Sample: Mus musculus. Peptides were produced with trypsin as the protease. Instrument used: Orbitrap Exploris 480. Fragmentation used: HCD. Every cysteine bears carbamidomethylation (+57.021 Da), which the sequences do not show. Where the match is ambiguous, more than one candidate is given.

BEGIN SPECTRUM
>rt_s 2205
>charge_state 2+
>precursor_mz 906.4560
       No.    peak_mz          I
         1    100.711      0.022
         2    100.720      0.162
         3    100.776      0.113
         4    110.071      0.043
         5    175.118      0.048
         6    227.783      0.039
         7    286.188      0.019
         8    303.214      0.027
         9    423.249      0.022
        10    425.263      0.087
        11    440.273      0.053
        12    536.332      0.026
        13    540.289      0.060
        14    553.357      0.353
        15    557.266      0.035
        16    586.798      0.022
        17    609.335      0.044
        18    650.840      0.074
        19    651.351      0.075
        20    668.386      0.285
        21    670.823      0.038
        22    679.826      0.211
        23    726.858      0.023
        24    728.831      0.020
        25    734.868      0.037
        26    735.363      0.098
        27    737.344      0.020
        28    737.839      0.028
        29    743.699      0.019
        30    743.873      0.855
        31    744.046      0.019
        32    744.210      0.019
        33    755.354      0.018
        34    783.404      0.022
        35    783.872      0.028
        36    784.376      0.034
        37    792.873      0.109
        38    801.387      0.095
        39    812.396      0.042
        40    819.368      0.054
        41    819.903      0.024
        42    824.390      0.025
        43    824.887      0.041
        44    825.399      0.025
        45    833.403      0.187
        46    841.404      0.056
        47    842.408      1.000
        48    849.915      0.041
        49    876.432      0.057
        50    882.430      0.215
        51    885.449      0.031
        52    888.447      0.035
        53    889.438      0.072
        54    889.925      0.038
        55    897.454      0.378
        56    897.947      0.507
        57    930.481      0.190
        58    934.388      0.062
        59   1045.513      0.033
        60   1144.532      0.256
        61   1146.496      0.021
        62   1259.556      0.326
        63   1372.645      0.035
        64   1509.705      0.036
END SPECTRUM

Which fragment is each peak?
y2 303.214
y3 440.273
y4 553.357
y5 668.386
y6 783.404
y7 930.481
y8 1045.513
y10²⁺ 650.840
y12²⁺ 743.873
y13²⁺ 801.387
y14²⁺ 849.915
b8 882.430
b10 1144.532
b11 1259.556
b12 1372.645
b13 1509.705
b13²⁺ 755.354
b14²⁺ 833.403
y2-NH3 286.188
y3-NH3 423.249
y4-NH3 536.332
y12-H2O²⁺ 734.868
y12-NH3²⁺ 735.363
y13-NH3²⁺ 792.873
y14-NH3²⁺ 841.404
b14-H2O²⁺ 824.390
b14-NH3²⁺ 824.887
p-H2O²⁺ 897.454
p-NH3²⁺ 897.947
H immonium 110.071

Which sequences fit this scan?
IPDGERVDFDDIHRK - 0.99

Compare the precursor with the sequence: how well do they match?
The mass error is +0.7 ppm, as the calculated m/z is 906.4554.

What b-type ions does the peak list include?
b8, b10, b11, b12, b13 and b14.

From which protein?
Troponin T, cardiac muscle (Tnnt2, P50752), residues 92 to 106.

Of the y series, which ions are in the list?
y2, y3, y4, y5, y6, y7, y8, y10, y12, y13 and y14.